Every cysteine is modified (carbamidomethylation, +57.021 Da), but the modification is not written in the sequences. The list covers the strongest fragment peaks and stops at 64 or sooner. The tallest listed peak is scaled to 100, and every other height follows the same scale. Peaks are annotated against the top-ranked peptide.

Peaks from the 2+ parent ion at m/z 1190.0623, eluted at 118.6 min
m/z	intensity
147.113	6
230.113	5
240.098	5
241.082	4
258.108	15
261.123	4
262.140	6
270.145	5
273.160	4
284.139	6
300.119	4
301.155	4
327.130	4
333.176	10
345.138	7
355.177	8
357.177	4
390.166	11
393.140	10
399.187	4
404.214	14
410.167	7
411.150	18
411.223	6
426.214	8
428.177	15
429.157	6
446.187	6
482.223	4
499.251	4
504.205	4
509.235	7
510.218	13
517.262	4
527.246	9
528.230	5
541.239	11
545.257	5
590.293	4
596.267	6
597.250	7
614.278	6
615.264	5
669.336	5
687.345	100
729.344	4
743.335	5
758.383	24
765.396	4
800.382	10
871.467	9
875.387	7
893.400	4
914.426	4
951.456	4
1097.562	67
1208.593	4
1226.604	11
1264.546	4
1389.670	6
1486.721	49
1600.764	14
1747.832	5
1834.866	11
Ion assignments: 147.11 y_1 +K | 262.14 y_2 +D | 333.18 y_3 +A | 404.21 y_4 +A | 590.29 y_5 +W | 687.35 y_6 +P | 758.38 y_7 +A | 871.47 y_8 +L | 1097.56 y_10 +PE | 1226.60 y_11 +E | 1389.67 y_12 +Y | 1486.72 y_13 +P | 1600.76 y_14 +N | 1747.83 y_15 +F | 1834.87 y_16 +S | 258.11 b_2 +QE | 345.14 b_3 +S | 446.19 b_4 +T | 545.26 b_5 +V | 893.40 b_8 +SFN | 669.34 y_6-H2O | 1208.59 y_11-H2O | 240.10 b_2-H2O | 241.08 b_2-NH3 | 327.13 b_3-H2O | 428.18 b_4-H2O | 527.25 b_5-H2O | 528.23 b_5-NH3 | 614.28 b_6-H2O | 615.26 b_6-NH3 | 875.39 b_8-H2O | 1264.55 b_11-H2O | 230.11 a_2 | 517.26 a_5 | 261.12 int PY | 284.14 int PW | 355.18 int APW | 390.17 int PYE | 411.22 int PELA | 426.21 int APWA | 504.21 int NPYE | 541.24 int PWAAD | 729.34 int PYEPEL
Putative IDs:
  QESTVSFNPYEPELAPWAADK, 0.99
PTMs: none
Calculated monoisotopic mass: 2378.1067 Da
Matched intensity: 80%
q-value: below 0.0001
Neutral mass: 2378.110 Da
Order taken from the database: Q1-E2, P12-E13

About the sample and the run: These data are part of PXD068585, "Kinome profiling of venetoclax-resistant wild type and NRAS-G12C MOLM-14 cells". The sample under study is from Homo sapiens. Sample conditions: strain: MOLM-14; material: cells; genotype: NRAS G12C; extract: multiplexed kinase inhibitor bead enrichment. The proteins were cleaved with trypsin. The instrument in this experiment was Q Exactive HF; ions were fragmented by HCD.